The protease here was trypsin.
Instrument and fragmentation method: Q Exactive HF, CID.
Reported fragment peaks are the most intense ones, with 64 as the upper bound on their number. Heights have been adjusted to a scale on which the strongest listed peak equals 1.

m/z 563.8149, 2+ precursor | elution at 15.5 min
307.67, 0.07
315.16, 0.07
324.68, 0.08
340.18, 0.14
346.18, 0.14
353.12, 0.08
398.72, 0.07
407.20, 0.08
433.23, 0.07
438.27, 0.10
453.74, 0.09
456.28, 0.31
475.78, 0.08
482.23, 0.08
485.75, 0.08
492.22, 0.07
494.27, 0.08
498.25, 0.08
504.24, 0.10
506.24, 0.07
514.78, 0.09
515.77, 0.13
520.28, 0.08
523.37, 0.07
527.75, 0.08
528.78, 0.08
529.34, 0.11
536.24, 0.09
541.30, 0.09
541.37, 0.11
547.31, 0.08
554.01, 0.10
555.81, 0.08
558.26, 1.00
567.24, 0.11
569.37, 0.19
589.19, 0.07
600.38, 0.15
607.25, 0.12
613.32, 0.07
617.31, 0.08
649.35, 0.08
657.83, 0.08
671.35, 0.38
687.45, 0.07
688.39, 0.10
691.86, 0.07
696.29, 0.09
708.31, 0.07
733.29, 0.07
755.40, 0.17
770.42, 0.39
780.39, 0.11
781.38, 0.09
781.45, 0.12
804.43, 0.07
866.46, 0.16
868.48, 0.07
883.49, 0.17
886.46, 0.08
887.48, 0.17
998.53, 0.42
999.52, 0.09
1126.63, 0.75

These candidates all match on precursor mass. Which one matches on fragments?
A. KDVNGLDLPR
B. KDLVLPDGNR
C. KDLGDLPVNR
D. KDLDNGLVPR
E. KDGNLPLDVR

KDLVLPDGNR (B).

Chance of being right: 0.99
Identified fragments:
- y3, 346.18
- y5, 558.26
- y6, 671.35
- y7, 770.42
- y8, 883.49
- y9, 998.53
- b4, 456.28
- b5, 569.37
- b7, 781.45
- y8-NH3, 866.46
- b3-NH3, 340.18
- b4-H2O, 438.27
- a5, 541.37
- precursor, 1126.63